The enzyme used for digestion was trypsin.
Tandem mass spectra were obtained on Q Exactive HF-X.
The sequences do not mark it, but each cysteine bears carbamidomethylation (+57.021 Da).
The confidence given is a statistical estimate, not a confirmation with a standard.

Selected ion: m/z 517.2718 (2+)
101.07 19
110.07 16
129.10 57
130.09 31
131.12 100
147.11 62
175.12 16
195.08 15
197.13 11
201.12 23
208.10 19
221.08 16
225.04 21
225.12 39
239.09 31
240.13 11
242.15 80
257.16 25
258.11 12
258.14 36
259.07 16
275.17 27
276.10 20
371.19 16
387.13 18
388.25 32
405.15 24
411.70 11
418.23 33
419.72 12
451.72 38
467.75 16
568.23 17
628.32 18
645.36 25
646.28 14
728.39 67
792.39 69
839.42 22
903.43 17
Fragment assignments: 147.11 y1 +K, 275.17 y2 +Q, 388.25 y3 +L, 645.36 y5 +QE, 792.39 y6 +M(+15.99), 242.15 b2 +LQ, 646.28 b5 +M(+15.99)QE, 129.10 y1-H2O, 130.09 y1-NH3, 257.16 y2-H2O, 258.14 y2-NH3, 628.32 y5-NH3, 728.39 y6-CH4SO, 903.43 y7-NH3, 451.72 y7-H2O++, 225.12 b2-NH3, 258.11 int(QE), 276.10 int(QM(+15.99)), 371.19 int(QEL), 101.07 immonium Q
Best candidate: LQM(+15.99)QELQK - 99%
Molecular formula: C43H76N12O15S | Calculated monoisotopic mass: 1032.5274 Da | Precursor error: +1.6 ppm | Share of listed intensity explained: 61% | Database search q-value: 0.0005 | Neutral mass: 1032.529 Da